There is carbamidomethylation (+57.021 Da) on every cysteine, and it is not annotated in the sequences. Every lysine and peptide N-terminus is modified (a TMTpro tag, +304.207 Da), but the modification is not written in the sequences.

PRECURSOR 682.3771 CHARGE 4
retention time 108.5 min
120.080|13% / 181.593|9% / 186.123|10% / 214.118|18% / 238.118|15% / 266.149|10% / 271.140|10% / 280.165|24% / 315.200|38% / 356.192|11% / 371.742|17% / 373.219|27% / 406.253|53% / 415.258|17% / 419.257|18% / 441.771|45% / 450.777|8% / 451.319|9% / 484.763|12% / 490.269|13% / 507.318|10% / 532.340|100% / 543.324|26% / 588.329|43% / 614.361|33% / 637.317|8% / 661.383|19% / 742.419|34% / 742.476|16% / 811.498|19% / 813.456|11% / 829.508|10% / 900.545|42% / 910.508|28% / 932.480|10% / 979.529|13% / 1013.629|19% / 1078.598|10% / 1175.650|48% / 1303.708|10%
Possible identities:
1. NLPISALVNVGAPVS[Phospho]PAQAGLPTR: 0.99
Monoisotopic mass: 2725.4853 Da; Intensity explained: 65%; Bond coverage: 13 of 23; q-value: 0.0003; Organism: Mus musculus
Peak assignments: 186.12 -> int. VN-CO | 214.12 -> int. VN | 271.14 -> int. NVG | 356.19 -> y3-NH3 | 373.22 -> y3 | 419.26 -> b1 | 490.27 -> y10-H3PO4++ | 532.34 -> b2 | 543.32 -> y5 | 588.33 -> y12-H3PO4++ | 614.36 -> y6 | 637.32 -> y12++ | 742.42 -> y7 | 742.48 -> b4 | 811.50 -> b5-H2O | 813.46 -> y8 | 829.51 -> b5 | 900.55 -> b6 | 910.51 -> y9 | 979.53 -> y10-H3PO4 | 1013.63 -> b7 | 1078.60 -> y11-H3PO4 | 1175.65 -> y12-H3PO4 | 1303.71 -> y14-H3PO4

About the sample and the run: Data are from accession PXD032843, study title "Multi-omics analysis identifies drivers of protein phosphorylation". The biological material was derived from Mus musculus. Urea lysis, reduction/alkylation, Lys-C/trypsin digestion, TMT16plex (heart, kidney) or TMT11plex (liver) labelling with pooled reference channel, Fe-NTA phosphopeptide enrichment; nanoLC on Orbitrap Eclipse/Lumos, SPS-MS3, FAIMS. For digestion, trypsin was used. Precursor fragmentation: HCD.